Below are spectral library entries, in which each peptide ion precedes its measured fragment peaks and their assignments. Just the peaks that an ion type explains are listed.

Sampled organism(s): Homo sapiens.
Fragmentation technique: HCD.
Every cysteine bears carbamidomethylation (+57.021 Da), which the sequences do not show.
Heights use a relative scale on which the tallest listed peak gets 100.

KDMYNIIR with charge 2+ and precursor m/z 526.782
(136.076 19%) [Y immonium]
(158.092 6%) [y1-NH3]
(175.119 44%) [y1]
(226.118 14%) [b2-H2O]
(227.102 14%) [b2-NH3]
(244.129 7%) [b2]
(278.113 6%) [internal-YN]
(288.203 13%) [y2]
(401.284 6%) [y3]
(409.153 5%) [internal-MYN]
(498.303 5%) [y4-NH3]
(515.328 23%) [y4]
(678.391 37%) [y5]
(809.431 84%) [y6]
(924.461 100%) [y7]
Match confidence: very high, 99%

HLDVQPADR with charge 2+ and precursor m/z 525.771
(110.072 59%) [H immonium]
(112.087 1%) [R-NH3 immonium]
(158.093 2%) [y1-NH3]
(175.119 34%) [y1]
(215.103 1%) [internal-DV]
(223.155 50%) [a2]
(233.138 1%) [b2-H2O]
(251.150 59%) [b2]
(273.118 1%) [y2-NH3]
(284.125 2%) [internal-PAD]
(348.166 17%) [b3-H2O]
(366.175 10%) [b3]
(437.250 3%) [a4]
(441.208 13%) [y4-NH3]
(458.235 21%) [y4]
(465.247 8%) [b4]
(516.764 3%) [parent-H2O++]
(569.268 7%) [y5-NH3]
(586.295 10%) [y5]
(593.303 6%) [b5]
(685.363 48%) [y6]
(783.368 7%) [y7-NH3]
(800.388 100%) [y7]
(913.474 39%) [y8]
Match confidence: very high, 99%